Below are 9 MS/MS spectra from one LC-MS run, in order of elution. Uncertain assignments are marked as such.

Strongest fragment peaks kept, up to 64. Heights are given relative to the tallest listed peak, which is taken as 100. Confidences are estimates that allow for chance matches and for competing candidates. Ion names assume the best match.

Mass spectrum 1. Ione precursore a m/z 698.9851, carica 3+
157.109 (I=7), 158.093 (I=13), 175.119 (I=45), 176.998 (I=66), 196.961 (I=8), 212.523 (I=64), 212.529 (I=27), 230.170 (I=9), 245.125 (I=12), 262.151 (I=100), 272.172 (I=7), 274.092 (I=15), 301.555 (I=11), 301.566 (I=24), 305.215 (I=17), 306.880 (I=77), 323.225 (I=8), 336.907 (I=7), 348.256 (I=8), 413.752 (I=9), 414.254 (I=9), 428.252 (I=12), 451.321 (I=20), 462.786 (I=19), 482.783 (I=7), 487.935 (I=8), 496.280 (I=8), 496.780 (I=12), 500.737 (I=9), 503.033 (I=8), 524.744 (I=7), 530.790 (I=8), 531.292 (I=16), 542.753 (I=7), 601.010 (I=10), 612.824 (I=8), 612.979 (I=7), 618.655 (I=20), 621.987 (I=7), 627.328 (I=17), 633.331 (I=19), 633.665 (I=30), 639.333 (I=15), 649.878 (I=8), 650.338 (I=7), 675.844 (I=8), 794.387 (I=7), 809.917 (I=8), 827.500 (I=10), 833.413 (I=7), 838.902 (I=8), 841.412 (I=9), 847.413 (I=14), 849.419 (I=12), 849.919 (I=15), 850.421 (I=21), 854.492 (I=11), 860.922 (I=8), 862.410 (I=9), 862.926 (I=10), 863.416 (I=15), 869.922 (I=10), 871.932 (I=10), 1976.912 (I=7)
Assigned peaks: {"y1": 175.12, "y2": 262.15, "b4": 854.49, "b5++": 496.28, "y1-H2O": 157.11, "y1-NH3": 158.09, "y2-NH3": 245.13, "b6-H3PO4++": 530.79, "whole tag": 305.22, "b5++ 13C": 496.78, "b6-H3PO4++ 13C": 531.29}
Plausible peptides:
1) [TMTpro]-RQQHHS[Phospho]Y[Phospho]TSLESR via the M+2 peak	tentative
2) [TMTpro]-RQQHHS[Phospho]YTS[Phospho]LESR via the M+2 peak	doubtful
3) [TMTpro]-RQQHHS[Phospho]YT[Phospho]SLESR via the M+2 peak	doubtful
Positional isomers that this scan does not fully resolve.

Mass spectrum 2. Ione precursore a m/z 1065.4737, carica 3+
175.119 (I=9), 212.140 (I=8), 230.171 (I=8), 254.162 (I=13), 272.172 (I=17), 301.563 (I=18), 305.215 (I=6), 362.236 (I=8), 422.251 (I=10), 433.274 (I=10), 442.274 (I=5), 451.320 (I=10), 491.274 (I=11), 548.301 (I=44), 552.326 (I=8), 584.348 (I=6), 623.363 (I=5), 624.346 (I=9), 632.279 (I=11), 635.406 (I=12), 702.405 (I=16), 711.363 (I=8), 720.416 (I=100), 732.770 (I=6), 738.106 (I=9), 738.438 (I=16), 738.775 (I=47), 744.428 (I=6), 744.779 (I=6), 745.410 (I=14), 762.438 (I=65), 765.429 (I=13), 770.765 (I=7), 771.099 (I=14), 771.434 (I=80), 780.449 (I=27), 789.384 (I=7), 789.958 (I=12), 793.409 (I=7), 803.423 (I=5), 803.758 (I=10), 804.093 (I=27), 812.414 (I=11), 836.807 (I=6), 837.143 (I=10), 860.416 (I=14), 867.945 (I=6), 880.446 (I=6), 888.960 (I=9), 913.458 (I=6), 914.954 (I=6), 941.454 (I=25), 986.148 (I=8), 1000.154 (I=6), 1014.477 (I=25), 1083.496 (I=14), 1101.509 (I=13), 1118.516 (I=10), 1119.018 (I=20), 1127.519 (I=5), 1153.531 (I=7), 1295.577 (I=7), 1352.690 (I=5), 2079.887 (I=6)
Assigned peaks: {"y1": 175.12, "y2": 272.17, "y7": 860.42, "b1": 362.24, "b2": 433.27, "b3": 548.30, "b4": 711.36, "b5": 812.41, "b6": 941.45, "b8": 1153.53, "y2-H2O": 254.16, "y7-H3PO4": 762.44, "b19-H3PO4++": 1118.52, "a6": 913.46, "int PAPR": 422.25, "whole tag": 305.22, "b19-H3PO4++ 13C": 1119.02}
Plausible peptides:
1) [TMTpro]-GADYTEPDS[Phospho]PREPPGGAHDPAPRS[Phospho]PR via the M+1 peak	fairly confident

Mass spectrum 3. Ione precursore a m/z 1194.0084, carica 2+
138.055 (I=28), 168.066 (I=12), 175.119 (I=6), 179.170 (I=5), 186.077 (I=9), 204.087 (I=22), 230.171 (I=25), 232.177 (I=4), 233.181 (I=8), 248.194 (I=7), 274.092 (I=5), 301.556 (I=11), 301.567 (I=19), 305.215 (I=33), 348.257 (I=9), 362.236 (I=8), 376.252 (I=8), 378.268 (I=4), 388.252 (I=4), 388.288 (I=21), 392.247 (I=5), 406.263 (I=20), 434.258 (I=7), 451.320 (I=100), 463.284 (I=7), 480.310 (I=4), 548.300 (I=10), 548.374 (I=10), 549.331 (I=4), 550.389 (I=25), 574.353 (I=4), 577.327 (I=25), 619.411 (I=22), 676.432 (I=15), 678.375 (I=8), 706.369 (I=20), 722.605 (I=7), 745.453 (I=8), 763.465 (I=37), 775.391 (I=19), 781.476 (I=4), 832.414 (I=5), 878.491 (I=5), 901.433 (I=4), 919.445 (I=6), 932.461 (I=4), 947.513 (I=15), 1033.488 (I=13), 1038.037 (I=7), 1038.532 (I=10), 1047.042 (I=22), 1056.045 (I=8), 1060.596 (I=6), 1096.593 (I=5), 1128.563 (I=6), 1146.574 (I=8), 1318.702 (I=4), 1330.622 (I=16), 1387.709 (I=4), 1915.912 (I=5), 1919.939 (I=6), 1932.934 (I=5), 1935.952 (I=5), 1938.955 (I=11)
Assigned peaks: {"y1": 451.32, "y2": 550.39, "b1": 406.26, "b2": 463.28, "b3": 577.33, "b4": 706.37, "y3-H3PO4": 619.41, "y4-H3PO4": 676.43, "y5-H3PO4": 763.47, "y6-H3PO4": 878.49, "b5-H3PO4": 775.39, "b6-H3PO4": 832.41, "b7-H3PO4": 919.45, "b8-H3PO4": 1033.49, "b9-H3PO4": 1146.57, "a1": 378.27, "a3": 549.33, "a4": 678.38, "whole tag": 305.22}
Plausible peptides:
1) [TMTpro]-TGNES[Phospho]GSNLS[Phospho]DSGS[Phospho]VK[TMTpro]	tentative
2) [TMTpro]-TGNESGS[Phospho]NLS[Phospho]DSGS[Phospho]VK[TMTpro]	doubtful
Positional isomers that this scan does not fully resolve.

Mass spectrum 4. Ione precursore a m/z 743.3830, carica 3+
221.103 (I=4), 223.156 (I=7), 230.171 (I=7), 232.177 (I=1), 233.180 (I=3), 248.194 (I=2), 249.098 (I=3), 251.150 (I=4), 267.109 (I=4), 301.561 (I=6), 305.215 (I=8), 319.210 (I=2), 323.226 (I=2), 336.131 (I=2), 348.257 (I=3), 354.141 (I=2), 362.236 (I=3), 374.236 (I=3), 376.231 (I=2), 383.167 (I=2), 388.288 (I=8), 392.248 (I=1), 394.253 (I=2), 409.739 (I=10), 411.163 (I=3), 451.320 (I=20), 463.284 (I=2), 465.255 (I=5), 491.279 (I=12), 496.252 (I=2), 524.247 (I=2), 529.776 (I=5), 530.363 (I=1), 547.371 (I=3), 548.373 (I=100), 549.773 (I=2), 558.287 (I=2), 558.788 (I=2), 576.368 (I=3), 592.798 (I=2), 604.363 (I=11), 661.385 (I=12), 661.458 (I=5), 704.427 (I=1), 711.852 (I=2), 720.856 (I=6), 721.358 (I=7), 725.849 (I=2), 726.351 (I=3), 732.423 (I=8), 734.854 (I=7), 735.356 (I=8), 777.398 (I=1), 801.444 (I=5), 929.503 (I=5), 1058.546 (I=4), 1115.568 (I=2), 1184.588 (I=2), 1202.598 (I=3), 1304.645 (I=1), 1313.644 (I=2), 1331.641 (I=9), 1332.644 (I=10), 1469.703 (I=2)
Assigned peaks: {"y1": 451.32, "y2": 548.37, "y3": 661.46, "b1": 362.24, "b2": 491.28, "b3": 604.36, "b4": 661.39, "b5": 732.42, "y2-H2O": 530.36, "b6-H3PO4": 801.44, "b7-H3PO4": 929.50, "b8-H3PO4": 1058.55, "b9-H3PO4": 1115.57, "b10-H3PO4": 1202.60, "b11-H3PO4": 1331.64, "b12-H3PO4++": 734.85, "a2": 463.28, "a3": 576.37, "a5": 704.43, "int HI-CO": 223.16, "int EH-H2O": 249.10, "int HI": 251.15, "int EH": 267.11, "int SEH-H2O": 336.13, "int SEH": 354.14, "int GSEH": 411.16, "whole tag": 305.22, "b12-H3PO4++ 13C": 735.36, "b11-H3PO4 13C": 1332.64}
Plausible peptides:
1) [TMTpro]-GELGAS[Phospho]QEGSEHIPK[TMTpro] via the M+1 peak	confident

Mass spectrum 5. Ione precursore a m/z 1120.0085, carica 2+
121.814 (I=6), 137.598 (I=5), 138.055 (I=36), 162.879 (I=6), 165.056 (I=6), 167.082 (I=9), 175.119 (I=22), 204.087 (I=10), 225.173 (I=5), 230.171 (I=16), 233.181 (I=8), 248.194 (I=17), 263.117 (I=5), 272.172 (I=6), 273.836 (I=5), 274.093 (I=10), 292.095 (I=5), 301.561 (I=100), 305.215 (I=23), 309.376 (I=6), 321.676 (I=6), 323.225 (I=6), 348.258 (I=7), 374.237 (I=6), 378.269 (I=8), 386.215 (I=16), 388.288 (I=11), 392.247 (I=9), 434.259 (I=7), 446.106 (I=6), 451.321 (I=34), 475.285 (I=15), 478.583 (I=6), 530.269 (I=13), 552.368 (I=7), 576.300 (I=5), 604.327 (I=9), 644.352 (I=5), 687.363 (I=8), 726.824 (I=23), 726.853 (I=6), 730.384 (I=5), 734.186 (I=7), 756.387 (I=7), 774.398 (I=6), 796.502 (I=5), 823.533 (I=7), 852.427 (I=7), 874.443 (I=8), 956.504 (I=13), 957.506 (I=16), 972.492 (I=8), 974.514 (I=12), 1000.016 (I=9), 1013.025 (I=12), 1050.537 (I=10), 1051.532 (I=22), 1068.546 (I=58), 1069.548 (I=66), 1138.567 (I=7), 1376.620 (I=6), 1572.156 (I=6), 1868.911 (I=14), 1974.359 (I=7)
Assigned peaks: {"y1": 175.12, "y3": 386.22, "y5": 530.27, "y7": 730.38, "y9": 874.44, "y11": 1068.55, "y11-H2O": 1050.54, "b2-H3PO4": 475.29, "b3-H3PO4": 604.33, "a1": 378.27, "whole tag": 305.22, "y11-H2O 13C": 1051.53, "y11 13C": 1069.55}
Plausible peptides:
1) [TMTpro]-TS[Phospho]ETSIS[Phospho]PPGSSIGSPNR via the M+1 peak	doubtful
2) [TMTpro]-T[Phospho]SETSIS[Phospho]PPGSSIGSPNR via the M+1 peak	doubtful
3) [TMTpro]-TS[Phospho]ETS[Phospho]ISPPGSSIGSPNR via the M+1 peak	doubtful
4) [TMTpro]-TS[Phospho]ET[Phospho]SISPPGSSIGSPNR via the M+1 peak	doubtful
Positional isomers that this scan does not fully resolve.

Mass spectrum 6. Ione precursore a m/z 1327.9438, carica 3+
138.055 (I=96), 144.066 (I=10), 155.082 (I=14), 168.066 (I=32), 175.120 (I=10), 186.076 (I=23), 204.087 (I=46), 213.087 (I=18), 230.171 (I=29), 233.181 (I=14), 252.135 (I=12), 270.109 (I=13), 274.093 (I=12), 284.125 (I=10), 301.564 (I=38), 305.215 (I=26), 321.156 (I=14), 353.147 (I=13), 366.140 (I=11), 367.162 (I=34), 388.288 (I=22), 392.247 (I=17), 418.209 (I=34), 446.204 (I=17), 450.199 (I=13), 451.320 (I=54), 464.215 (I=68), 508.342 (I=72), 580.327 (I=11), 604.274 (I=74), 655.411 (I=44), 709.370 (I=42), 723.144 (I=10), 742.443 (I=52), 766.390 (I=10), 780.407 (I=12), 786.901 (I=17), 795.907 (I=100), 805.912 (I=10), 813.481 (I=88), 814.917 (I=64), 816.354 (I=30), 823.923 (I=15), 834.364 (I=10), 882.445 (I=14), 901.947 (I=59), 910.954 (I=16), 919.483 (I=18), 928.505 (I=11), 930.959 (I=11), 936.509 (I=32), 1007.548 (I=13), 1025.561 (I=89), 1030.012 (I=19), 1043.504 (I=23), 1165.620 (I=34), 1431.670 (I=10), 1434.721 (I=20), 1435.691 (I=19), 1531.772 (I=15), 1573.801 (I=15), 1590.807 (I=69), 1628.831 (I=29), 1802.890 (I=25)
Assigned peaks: {"y1": 451.32, "y2": 508.34, "y3": 655.41, "y4": 742.44, "y5": 813.48, "y6": 928.51, "y7": 1025.56, "b1": 392.25, "b3": 580.33, "b4": 709.37, "b5": 780.41, "b6": 936.51, "y7-H2O": 1007.55, "y9-H3PO4": 1165.62, "y12-H3PO4": 1434.72, "y13-H3PO4": 1531.77, "y13-H3PO4++": 766.39, "y14-H3PO4": 1628.83, "y14-H3PO4++": 814.92, "b6-NH3": 919.48, "b14-H3PO4": 1590.81, "b14-H3PO4++": 795.91, "b16-H3PO4": 1802.89, "b16-H3PO4++": 901.95, "b19-H3PO4++": 1043.50, "int PG": 155.08, "int PD": 213.09, "int PPG": 252.14, "int PDG": 270.11, "int GPE": 284.13, "int PDGP": 367.16, "int PPGPD": 464.22, "whole tag": 305.22}
Plausible peptides:
1) [TMTpro]-SSTEARPGTSTAGT[Phospho]PDGPEAPPGPDAS[Phospho]PDASFGK[TMTpro] via the M+1 peak	leaning
2) [TMTpro]-SSTEARPGTS[Phospho]TAGTPDGPEAPPGPDAS[Phospho]PDASFGK[TMTpro] via the M+1 peak	doubtful
3) [TMTpro]-SSTEARPGTST[Phospho]AGTPDGPEAPPGPDAS[Phospho]PDASFGK[TMTpro] via the M+1 peak	doubtful
4) [TMTpro]-SSTEARPGT[Phospho]STAGTPDGPEAPPGPDAS[Phospho]PDASFGK[TMTpro] via the M+1 peak	doubtful
Positional isomers that this scan does not fully resolve.

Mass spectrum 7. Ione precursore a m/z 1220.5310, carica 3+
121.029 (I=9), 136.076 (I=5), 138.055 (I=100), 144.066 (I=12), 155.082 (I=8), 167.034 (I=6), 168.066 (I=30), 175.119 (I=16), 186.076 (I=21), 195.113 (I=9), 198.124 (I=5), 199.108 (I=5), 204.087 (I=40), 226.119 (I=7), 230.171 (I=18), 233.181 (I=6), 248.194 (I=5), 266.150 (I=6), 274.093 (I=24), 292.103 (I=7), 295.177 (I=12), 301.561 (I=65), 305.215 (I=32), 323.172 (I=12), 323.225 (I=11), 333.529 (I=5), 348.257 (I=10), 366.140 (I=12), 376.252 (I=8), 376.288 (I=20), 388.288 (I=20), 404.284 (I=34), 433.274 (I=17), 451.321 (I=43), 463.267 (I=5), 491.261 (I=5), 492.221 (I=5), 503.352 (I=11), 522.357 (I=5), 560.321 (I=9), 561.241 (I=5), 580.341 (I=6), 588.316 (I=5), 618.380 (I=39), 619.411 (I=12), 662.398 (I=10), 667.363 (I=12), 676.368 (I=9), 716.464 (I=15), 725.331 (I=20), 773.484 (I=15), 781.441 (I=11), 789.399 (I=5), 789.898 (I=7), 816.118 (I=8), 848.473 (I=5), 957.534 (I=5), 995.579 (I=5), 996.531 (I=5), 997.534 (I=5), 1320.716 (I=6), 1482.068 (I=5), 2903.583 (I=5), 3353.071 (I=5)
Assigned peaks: {"y1": 451.32, "y2": 522.36, "y3": 619.41, "y4": 716.46, "y5": 773.48, "b1": 404.28, "b2": 503.35, "b3": 618.38, "b4": 781.44, "b6": 996.53, "y7-H3PO4": 957.53, "y10-H3PO4++": 667.36, "y12-H3PO4++": 789.40, "a1": 376.29, "int PPA": 266.15, "int GPPA": 323.17, "int DYGR": 492.22, "immonium Y": 136.08, "whole tag": 305.22, "y12-H3PO4++ 13C": 789.90, "b6 13C": 997.53}
Plausible peptides:
1) [TMTpro]-VVDYSQFQES[Phospho]DDADEDYGRDS[Phospho]GPPAK[TMTpro] via the M+1 peak	leaning
2) [TMTpro]-VVDYS[Phospho]QFQESDDADEDYGRDS[Phospho]GPPAK[TMTpro] via the M+1 peak	doubtful
Positional isomers that this scan does not fully resolve.

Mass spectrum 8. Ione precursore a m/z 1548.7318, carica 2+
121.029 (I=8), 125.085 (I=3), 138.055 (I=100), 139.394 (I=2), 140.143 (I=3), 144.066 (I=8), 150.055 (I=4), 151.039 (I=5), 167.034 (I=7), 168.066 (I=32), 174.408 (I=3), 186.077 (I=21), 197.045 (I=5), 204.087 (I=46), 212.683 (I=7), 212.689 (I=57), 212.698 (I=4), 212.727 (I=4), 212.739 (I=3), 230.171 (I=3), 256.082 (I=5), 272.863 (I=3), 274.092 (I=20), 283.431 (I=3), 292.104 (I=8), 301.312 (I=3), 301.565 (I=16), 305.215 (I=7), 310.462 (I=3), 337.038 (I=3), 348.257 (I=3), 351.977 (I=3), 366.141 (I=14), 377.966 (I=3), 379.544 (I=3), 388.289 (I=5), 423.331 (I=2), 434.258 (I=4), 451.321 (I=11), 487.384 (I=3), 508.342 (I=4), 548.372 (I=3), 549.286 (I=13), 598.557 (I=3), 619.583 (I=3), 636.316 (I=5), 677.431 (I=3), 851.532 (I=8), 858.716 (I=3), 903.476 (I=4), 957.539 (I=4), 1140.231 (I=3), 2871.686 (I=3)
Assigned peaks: {"y1": 451.32, "y2": 508.34, "b1": 434.26, "b2": 549.29, "b3": 636.32, "whole tag": 305.22}
Plausible peptides:
1) [+304.2071]-EDSC[+58.0055]HSVM[+15.9949]SC[+58.0055]TAVLLS[+79.9663]PVDPGK[+304.2071] via the M+1 peak	doubtful
2) [+304.2071]-EDSC[+58.0055]HS[+79.9663]VM[+15.9949]SC[+58.0055]TAVLLSPVDPGK[+304.2071] via the M+1 peak	doubtful
3) [+304.2071]-EDSC[+58.0055]HSVM[+15.9949]S[+79.9663]C[+58.0055]TAVLLSPVDPGK[+304.2071] via the M+1 peak	doubtful
4) [+304.2071]-EDSC[+58.0055]HSVM[+15.9949]SC[+58.0055]T[+79.9663]AVLLSPVDPGK[+304.2071] via the M+1 peak	doubtful
Positional isomers that this scan does not fully resolve.

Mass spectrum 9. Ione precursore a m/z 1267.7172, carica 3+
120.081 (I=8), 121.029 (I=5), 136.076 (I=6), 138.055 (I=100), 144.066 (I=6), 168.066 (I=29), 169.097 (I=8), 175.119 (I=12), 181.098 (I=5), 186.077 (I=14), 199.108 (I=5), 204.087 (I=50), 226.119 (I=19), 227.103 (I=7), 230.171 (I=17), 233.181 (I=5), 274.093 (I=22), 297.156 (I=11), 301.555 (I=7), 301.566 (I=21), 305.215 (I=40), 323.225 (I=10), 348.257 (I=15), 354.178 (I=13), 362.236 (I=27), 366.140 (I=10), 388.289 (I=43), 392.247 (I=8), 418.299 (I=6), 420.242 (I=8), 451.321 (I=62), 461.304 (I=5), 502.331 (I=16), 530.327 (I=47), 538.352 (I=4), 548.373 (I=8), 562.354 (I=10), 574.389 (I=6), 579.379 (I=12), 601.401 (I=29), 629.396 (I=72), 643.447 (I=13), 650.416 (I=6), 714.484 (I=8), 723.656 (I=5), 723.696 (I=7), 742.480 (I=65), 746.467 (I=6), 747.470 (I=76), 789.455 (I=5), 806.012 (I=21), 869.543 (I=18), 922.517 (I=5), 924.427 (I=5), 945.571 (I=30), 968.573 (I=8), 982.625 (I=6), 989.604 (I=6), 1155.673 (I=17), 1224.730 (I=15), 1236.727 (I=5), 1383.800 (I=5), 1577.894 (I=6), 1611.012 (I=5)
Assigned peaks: {"y1": 451.32, "y2": 579.38, "y3": 650.42, "y4": 747.47, "y6": 945.57, "b1": 362.24, "b3": 530.33, "b4": 629.40, "b5": 742.48, "b7": 968.57, "b10": 1611.01, "b10++": 806.01, "b14++": 989.60, "y2-NH3": 562.35, "y9-H3PO4": 1224.73, "y12-H3PO4": 1577.89, "y12-H3PO4++": 789.46, "a3": 502.33, "a4": 601.40, "a5": 714.48, "int PA": 169.10, "int PT-H2O": 181.10, "int PT": 199.11, "int PQ": 226.12, "int PE": 227.10, "int PQA": 297.16, "int PQQ": 354.18, "int PLK[TMTpro]": 643.45, "int PEPLK[TMTpro]": 869.54, "immonium F": 120.08, "whole tag": 305.22}
Plausible peptides:
1) [TMTpro]-GPAVLPEPLK[TMTpro]PQAAFPQQPS[Phospho]LPTPAQK[TMTpro] via the M+1 peak	fairly confident
2) [TMTpro]-GPAVLPEPLK[TMTpro]PQAAFPQQPSLPT[Phospho]PAQK[TMTpro] via the M+1 peak	doubtful
Positional isomers that this scan does not fully resolve.

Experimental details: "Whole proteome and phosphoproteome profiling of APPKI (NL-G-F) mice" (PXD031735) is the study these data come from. This sample is of Mus musculus origin. Conditions of this sample: material: brain. The protease used was trypsin. The instrument in this experiment was Q Exactive HF; ions were fragmented by HCD.